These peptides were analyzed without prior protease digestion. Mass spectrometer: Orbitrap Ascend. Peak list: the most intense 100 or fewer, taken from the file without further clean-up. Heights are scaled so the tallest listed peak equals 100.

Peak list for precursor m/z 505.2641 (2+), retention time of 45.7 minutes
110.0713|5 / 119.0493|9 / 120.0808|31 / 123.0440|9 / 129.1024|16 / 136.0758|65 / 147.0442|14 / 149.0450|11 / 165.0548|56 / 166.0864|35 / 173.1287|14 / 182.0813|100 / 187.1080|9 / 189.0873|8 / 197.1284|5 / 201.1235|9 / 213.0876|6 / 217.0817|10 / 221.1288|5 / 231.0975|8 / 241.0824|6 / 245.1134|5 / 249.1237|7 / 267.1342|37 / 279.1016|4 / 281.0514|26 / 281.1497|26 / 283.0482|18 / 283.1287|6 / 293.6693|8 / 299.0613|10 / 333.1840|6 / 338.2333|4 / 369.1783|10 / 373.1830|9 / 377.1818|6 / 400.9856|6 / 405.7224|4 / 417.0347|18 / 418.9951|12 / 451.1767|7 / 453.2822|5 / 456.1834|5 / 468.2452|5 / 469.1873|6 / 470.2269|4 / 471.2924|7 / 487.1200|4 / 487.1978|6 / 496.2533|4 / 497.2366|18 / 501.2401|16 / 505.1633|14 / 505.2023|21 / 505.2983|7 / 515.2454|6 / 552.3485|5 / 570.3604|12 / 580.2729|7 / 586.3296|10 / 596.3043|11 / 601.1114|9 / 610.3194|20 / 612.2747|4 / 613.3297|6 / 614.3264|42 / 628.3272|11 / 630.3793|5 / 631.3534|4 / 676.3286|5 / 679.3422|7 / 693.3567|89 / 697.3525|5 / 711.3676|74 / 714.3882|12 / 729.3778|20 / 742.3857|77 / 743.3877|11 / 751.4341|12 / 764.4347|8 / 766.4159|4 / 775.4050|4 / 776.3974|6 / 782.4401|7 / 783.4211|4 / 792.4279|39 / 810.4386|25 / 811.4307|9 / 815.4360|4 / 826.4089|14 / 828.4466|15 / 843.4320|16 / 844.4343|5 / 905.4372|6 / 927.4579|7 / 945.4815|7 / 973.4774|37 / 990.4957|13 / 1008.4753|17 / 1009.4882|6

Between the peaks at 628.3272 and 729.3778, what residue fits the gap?
Measured gap 101.0506 versus residue mass 101.0477: a match to threonine (T).

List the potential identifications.
EEKQLTVY (99%)

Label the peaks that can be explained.
182.0813 -> y1, 711.3676 -> b6-H2O, 136.0758 -> imm. Y, 281.1497 -> y2, 810.4386 -> b7-H2O, 610.3194 -> b5-H2O, 729.3778 -> b6, 497.2366 -> b4-H2O, 828.4466 -> b7, 751.4341 -> y6, 628.3272 -> b5, 369.1783 -> b3-H2O, 231.0975 -> a2, 471.2924 -> int KQLT, 249.1237 -> b4-H2O++, 515.2454 -> b4, 241.0824 -> b2-H2O, 496.2533 -> precursor-H2O++, 405.7224 -> b7-H2O++
Probably mixed in: SERQLQTF/2 at m/z 504.76, with 166.0864 -> y1, 217.0817 -> b2, 267.1342 -> y2, 373.1830 -> b3, 501.2401 -> b4, 614.3264 -> b5, 742.3857 -> b6, 843.4320 -> b7